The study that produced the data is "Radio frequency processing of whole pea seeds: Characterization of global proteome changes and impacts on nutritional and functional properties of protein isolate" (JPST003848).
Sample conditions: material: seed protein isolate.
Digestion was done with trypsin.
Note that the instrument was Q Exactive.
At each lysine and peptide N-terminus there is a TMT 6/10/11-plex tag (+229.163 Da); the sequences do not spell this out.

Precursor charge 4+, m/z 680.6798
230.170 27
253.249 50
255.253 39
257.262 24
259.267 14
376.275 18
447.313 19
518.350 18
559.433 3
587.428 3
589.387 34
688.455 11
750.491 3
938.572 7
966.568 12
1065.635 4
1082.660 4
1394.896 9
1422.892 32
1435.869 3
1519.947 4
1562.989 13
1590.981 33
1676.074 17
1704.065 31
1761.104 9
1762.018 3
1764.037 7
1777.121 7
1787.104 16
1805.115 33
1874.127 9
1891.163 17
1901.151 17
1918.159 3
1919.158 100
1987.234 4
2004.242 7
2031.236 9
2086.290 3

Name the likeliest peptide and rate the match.
KYSEVKPALTNLVAAAK
Confidence: near certain, 99%

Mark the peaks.
y1 = 376.275, y2 = 447.313, y3 = 518.350, y4 = 589.387, y5 = 688.455, b1 = 587.428, b2 = 750.491, b4 = 966.568, b5 = 1065.635, b6 = 1422.892, b7 = 1519.947, b8 = 1590.981, b9 = 1704.065, b10 = 1805.115, b11 = 1919.158, b10-H2O = 1787.104, b11-H2O = 1901.151, a1 = 559.433, a4 = 938.572, a6 = 1394.896, a8 = 1562.989, a9 = 1676.074, a10 = 1777.121, a11 = 1891.163, tag ion = 230.170

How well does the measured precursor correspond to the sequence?
Computed m/z 680.6778, giving +3.0 ppm error.